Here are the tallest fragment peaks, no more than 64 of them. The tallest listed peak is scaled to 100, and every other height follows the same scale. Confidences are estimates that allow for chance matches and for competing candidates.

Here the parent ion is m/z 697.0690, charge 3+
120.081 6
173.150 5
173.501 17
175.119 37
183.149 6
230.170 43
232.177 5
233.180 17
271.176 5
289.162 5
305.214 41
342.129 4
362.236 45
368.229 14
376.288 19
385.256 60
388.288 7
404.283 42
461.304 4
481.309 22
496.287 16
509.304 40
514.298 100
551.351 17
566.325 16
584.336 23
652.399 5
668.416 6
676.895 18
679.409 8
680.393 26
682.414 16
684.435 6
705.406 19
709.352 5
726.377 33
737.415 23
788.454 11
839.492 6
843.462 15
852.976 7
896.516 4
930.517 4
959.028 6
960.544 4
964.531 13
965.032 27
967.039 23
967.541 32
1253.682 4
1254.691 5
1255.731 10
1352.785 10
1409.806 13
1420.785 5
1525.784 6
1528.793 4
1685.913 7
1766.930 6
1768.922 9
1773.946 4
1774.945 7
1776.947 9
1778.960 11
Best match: (+304.21)-VFEGPPK(+304.21)PDEPLR
Certainty: high
Formula: C84[13C]14H155N19[15N]4O26; Mass error: -0.6 ppm; Explained intensity: 57%; Cleavages seen: 9 of 12; Observed mass: 2088.185 Da; Order not fixed by the main ion series: P6-K7, P8-D9, P11-L12
Peaks accounted for:
y4 514.298
y3 385.256
b1 404.283
intact tag 305.214
y1 175.119
y6 726.377
b3 680.393
b4 737.415
y10^2+ 705.406
a1 376.288
y9^2+ 676.895
b2 551.351
y4-18 496.287
b7^2+ 682.414
y12^2+ 843.462
y3-17 368.229
y10 1409.806
b9^2+ 788.454
y9 1352.785
y8 1255.731
b10^2+ 852.976
y12 1685.913
int. PPK(+304.21)PD 839.492
immonium F 120.081
int. GPPK(+304.21) 684.435
a3 652.399
y6-17 709.352
y2-17 271.176
int. PDE 342.129

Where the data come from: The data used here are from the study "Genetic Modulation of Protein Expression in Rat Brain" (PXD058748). Sampled organism(s): Rattus norvegicus. Recorded for this sample: material: whole brain. enzyme=trypsin. Acquired on Orbitrap Fusion with HCD.